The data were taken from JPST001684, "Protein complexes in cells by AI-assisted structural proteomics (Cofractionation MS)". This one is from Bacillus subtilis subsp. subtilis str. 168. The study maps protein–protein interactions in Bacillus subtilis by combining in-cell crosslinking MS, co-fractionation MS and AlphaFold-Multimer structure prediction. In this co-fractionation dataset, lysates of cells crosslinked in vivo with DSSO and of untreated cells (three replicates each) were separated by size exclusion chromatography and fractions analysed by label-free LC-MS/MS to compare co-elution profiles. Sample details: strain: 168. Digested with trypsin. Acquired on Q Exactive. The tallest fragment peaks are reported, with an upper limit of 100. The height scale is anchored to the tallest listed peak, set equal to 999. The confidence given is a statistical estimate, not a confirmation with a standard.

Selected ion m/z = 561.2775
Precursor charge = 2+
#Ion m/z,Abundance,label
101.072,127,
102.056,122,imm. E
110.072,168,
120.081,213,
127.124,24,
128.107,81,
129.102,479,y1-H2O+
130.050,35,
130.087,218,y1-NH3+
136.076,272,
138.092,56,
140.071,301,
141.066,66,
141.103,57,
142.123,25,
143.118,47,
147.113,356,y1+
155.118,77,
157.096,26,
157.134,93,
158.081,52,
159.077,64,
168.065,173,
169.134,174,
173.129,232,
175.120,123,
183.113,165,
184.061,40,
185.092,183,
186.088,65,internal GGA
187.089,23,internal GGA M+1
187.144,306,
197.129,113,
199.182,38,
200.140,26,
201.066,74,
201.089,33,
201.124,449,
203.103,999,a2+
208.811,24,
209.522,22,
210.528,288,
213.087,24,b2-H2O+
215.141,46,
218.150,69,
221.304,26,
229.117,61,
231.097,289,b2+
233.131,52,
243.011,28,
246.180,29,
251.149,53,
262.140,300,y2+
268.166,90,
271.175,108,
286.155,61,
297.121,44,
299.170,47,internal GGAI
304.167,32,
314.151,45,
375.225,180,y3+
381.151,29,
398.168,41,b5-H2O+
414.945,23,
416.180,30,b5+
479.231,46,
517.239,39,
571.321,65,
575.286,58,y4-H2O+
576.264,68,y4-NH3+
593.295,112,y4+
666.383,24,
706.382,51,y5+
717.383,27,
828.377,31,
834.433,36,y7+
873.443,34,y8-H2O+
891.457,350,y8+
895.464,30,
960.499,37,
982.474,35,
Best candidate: TEGGAIW[+31.9898]LDK - 90%
PTMs: dioxidation on W7 | Calculated monoisotopic mass: 1120.5401 Da | Error: +0.4 ppm | Source protein: Tyrosine--tRNA ligase 1 (tyrS1, P22326) | Protein's organism: Bacillus subtilis